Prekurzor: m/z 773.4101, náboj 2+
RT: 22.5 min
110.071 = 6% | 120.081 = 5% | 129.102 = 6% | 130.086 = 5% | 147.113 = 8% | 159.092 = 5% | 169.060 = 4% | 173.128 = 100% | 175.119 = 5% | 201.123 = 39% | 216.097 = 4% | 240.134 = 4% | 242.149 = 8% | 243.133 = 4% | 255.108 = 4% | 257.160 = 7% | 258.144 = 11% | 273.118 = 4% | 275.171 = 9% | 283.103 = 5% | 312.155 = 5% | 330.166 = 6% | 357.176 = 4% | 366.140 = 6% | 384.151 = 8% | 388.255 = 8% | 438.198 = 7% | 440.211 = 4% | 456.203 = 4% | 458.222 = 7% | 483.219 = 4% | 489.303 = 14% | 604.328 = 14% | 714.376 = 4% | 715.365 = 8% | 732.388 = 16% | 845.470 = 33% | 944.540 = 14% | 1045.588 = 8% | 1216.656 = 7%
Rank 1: SLEGNTVLQDTLQK
Posterior probability: 0.99
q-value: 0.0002; Observed mass: 1544.806 Da
Marked peaks: {"a2": 173.128, "b2": 201.123, "y7": 845.470, "y6": 732.388, "y4": 489.303, "y5": 604.328, "y8": 944.540, "y2-NH3": 258.144, "y2": 275.171, "internal LQ": 242.149, "y9": 1045.588, "y6-NH3": 715.365, "y1": 147.113, "y3": 388.255, "y11": 1216.656, "internal LQDT": 458.222, "y2-H2O": 257.160, "b3": 330.166, "y1-H2O": 129.102, "y1-NH3": 130.086, "b3-H2O": 312.155, "b5-H2O": 483.219, "internal GNT": 273.118, "internal LQD": 357.176, "internal GNT-H2O": 255.108, "internal NT": 216.097, "y6-H2O": 714.376, "internal LE": 243.133}

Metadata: The proteins underwent trypsin digestion. Acquired with HCD fragmentation.